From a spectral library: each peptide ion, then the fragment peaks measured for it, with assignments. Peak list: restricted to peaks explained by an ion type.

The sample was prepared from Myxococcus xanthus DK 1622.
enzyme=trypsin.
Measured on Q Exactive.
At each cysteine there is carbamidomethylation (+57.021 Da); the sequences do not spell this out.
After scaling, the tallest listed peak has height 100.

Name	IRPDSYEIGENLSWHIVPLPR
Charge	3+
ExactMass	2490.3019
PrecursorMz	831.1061
mz=482.314 h=100 id=y4+
mz=581.377 h=98 id=y5+
mz=694.459 h=96 id=y6+
mz=899.431 h=44 id=b15++
mz=416.263 h=43 id=y7++
mz=1104.631 h=36 id=y9+
mz=253.166 h=33 id=b2-NH3+
mz=861.408 h=33 id=b7+
mz=1660.789 h=29 id=b14+
mz=1017.601 h=29 id=y8+
mz=1474.714 h=28 id=b13+
mz=1274.602 h=27 id=b11+
mz=255.146 h=24 id=y2-NH3+
mz=1160.560 h=23 id=b10+
mz=974.493 h=23 id=b8+
mz=1005.512 h=22 id=b17++
mz=955.975 h=21 id=b16++
mz=270.193 h=20 id=b2+
mz=272.172 h=20 id=y2+
mz=1456.704 h=19 id=b13-H2O+
mz=825.439 h=18 id=p-NH3+++
mz=175.119 h=16 id=y1+
mz=1387.689 h=13 id=b12+
mz=1632.809 h=13 id=a14+
mz=552.817 h=12 id=y9++
mz=251.150 h=12 id=HI internal
mz=637.803 h=12 id=b11++
mz=223.155 h=11 id=HI-CO internal
mz=694.346 h=11 id=b12++
mz=324.145 h=10 id=WH internal
mz=1112.063 h=10 id=y19++ M+1
mz=1517.821 h=8 id=y13+
mz=509.304 h=8 id=y8++
mz=729.354 h=8 id=b13-NH3++
mz=1031.507 h=8 id=b9+
mz=187.071 h=8 id=GE internal
mz=732.365 h=8 id=b6+
mz=728.852 h=7 id=b13-H2O++
mz=822.392 h=7 id=b14-NH3++
mz=825.102 h=7 id=p-H2O+++
mz=815.949 h=7 id=y14++
mz=666.384 h=7 id=y11++
mz=1359.691 h=7 id=a12+
mz=1111.563 h=6 id=y19++
mz=890.430 h=6 id=b15-H2O++
mz=759.412 h=6 id=y13++
mz=431.208 h=6 id=b7++
mz=350.218 h=6 id=b3-NH3+
mz=821.901 h=5 id=b14-H2O++
mz=609.367 h=5 id=y10++
mz=301.116 h=4 id=GEN internal
mz=411.177 h=4 id=SWH internal
Assignment confidence: near certain, 99%

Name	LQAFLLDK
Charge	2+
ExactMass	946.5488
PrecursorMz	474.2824
mz=86.097 h=100 id=immonium L/I
mz=706.413 h=13 id=y6+
mz=242.150 h=11 id=b2+
mz=147.113 h=10 id=y1+
mz=262.139 h=9 id=y2+
mz=332.196 h=8 id=AFL internal
mz=129.102 h=8 id=y1-H2O+
mz=375.223 h=8 id=y3+
mz=219.113 h=7 id=AF internal
mz=120.081 h=7 id=immonium F
mz=225.123 h=6 id=b2-NH3+
mz=84.081 h=5 id=immonium K-NH3
mz=408.734 h=5 id=y7-H2O++
mz=817.443 h=4 id=y7-NH3+
mz=488.309 h=4 id=y4+
mz=130.086 h=4 id=y1-NH3+
mz=635.381 h=3 id=y5+
mz=84.045 h=2 id=immonium Q-NH3
mz=834.472 h=2 id=y7+
mz=342.203 h=2 id=LLD internal
mz=313.188 h=2 id=b3+
mz=101.071 h=2 id=immonium Q
mz=261.160 h=2 id=FL internal
mz=214.155 h=2 id=a2+
mz=443.229 h=2 id=b4-NH3+
mz=227.175 h=1 id=LL internal
mz=244.129 h=1 id=y2-H2O+
mz=191.118 h=1 id=AF-CO internal
Assignment confidence: near certain, 99%

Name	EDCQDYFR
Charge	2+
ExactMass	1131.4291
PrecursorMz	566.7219
mz=133.043 h=100 id=immonium C(cam)
mz=175.119 h=88 id=y1+
mz=600.278 h=77 id=y4+
mz=485.250 h=68 id=y3+
mz=322.187 h=63 id=y2+
mz=711.310 h=47 id=y5-NH3+
mz=728.337 h=42 id=y5+
mz=227.066 h=41 id=b2-H2O+
mz=84.045 h=37 id=immonium E-H2O
mz=387.096 h=32 id=b3-H2O+
mz=888.364 h=28 id=y6+
mz=102.055 h=26 id=a1+
mz=136.076 h=24 id=immonium Y
mz=244.093 h=19 id=QD internal
mz=101.071 h=17 id=immonium Q
mz=120.081 h=16 id=immonium F
mz=217.082 h=13 id=a2+
mz=158.092 h=13 id=y1-NH3+
mz=404.124 h=13 id=DCQ internal
mz=436.173 h=11 id=y6-NH3++
mz=305.161 h=11 id=y2-NH3+
mz=289.096 h=11 id=CQ internal
mz=1003.391 h=7 id=y7+
mz=245.077 h=6 id=b2+
mz=630.184 h=6 id=b5-H2O+
mz=871.340 h=5 id=y6-NH3+
Assignment confidence: near certain, 99%

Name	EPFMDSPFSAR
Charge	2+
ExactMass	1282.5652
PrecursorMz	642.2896
mz=120.081 h=100 id=immonium F
mz=779.368 h=48 id=y7+
mz=664.341 h=43 id=y6+
mz=577.309 h=31 id=y5+
mz=910.407 h=22 id=y8+
mz=356.161 h=16 id=b3-H2O+
mz=1057.477 h=16 id=y9+
mz=251.122 h=14 id=FM-CO internal
mz=209.093 h=14 id=b2-H2O+
mz=175.119 h=13 id=y1+
mz=199.109 h=11 id=a2+
mz=394.142 h=10 id=FMD internal
mz=104.053 h=9 id=immonium M
mz=761.360 h=6 id=y7-H2O+
mz=333.188 h=6 id=y3+
mz=102.056 h=6 id=a1+
mz=217.133 h=6 id=PF-CO internal
mz=227.102 h=6 id=b2+
mz=247.075 h=3 id=MD internal
mz=246.155 h=3 id=y2+
mz=245.128 h=3 id=PF internal
mz=279.115 h=3 id=FM internal
mz=158.093 h=2 id=y1-NH3+
mz=480.260 h=2 id=y4+
mz=112.087 h=2 id=immonium R-NH3
mz=159.077 h=2 id=SA internal
mz=560.288 h=2 id=y5-NH3+
mz=334.109 h=2 id=MDS internal
Assignment confidence: near certain, 99%